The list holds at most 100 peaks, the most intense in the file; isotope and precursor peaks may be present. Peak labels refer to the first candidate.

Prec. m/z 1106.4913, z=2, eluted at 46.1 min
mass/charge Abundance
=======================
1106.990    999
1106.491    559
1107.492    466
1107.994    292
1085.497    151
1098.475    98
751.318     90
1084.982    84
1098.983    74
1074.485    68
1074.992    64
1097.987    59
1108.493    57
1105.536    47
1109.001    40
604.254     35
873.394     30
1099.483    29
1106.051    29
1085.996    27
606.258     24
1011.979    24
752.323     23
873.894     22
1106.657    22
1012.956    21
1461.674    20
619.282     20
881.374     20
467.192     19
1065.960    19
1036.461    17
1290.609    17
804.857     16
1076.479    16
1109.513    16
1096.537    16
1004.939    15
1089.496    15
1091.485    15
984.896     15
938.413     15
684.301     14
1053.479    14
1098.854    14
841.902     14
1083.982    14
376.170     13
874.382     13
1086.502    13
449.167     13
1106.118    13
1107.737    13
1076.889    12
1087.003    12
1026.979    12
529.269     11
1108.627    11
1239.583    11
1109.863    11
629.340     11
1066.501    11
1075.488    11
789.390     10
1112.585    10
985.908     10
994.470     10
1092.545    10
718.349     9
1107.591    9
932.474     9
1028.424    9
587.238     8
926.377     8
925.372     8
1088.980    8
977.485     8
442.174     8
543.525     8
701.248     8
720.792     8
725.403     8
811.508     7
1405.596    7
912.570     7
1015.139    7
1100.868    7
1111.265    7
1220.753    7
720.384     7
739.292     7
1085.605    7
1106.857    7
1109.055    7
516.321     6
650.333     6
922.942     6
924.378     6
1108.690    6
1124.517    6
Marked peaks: 467.192 is b3, 604.254 is b4, 619.282 is y5, 718.349 is y6, 739.292 is b13-NH3++, 751.318 is b5, 752.323 is b5 iso1, 789.390 is y7, 804.857 is y15++, 873.394 is y16++, 873.894 is y16++ iso1, 984.896 is b17++, 1036.461 is b8, 1074.485 is prec-CH4SO++, 1074.992 is prec-CH4SO++ iso1, 1075.488 is prec-CH4SO++ iso2, 1089.496 is y10, 1097.987 is prec-NH3++, 1106.491 is prec++, 1106.990 is prec++ iso1, 1107.492 is prec++ iso2, 1107.994 is prec++ iso3, 1405.596 is b12-H2O, 1461.674 is y14
Best hit: (carb)-FFEHFGDLSNADAVM(ox)NNPK (leaning) or (carb)-FFEHFGDLSNADAVMNNP(ox)K (doubtful)
Positional isomers that this scan does not fully resolve.
Precursor neutral mass: 2210.968 Da

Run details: The origin of the sample is Ovis aries. Tissue homogenised in T-PER with protease inhibitors, acetone precipitation, urea, DTT/iodoacetamide, trypsin digestion, stage-tip desalting; label-free shotgun UHPLC-MS/MS on timsTOF Pro. The protein sample was treated with trypsin for digestion. Instrument of acquisition: timsTOF Pro.